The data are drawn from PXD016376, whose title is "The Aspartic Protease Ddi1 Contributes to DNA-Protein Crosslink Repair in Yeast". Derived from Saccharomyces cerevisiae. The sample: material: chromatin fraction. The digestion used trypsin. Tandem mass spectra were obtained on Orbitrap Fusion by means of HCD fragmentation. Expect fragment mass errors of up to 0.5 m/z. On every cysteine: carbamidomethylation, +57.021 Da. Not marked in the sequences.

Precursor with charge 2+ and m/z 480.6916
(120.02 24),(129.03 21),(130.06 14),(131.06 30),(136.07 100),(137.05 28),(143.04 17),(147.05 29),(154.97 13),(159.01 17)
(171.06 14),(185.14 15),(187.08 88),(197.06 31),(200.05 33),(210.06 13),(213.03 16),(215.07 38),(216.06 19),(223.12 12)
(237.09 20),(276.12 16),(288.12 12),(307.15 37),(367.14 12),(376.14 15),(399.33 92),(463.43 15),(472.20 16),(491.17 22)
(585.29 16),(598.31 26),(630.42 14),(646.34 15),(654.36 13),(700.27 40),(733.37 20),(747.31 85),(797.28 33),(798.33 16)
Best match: YPDYDCK - confident, 99%
Modified residues: only the fixed ones; Calculated mass: 959.3695 Da; Mass error: -0.9 ppm; Intensity explained: 28%; Protein's organism: Saccharomyces cerevisiae; Order not fixed by the main ion series: Y4-D5
What each peak is:
129.03 y1-H2O+
147.05 y1+
307.15 y2+
376.14 b3+
399.33 y6++
585.29 y4+
654.36 b5+
700.27 y5+
797.28 y6+
798.33 y6+ 13C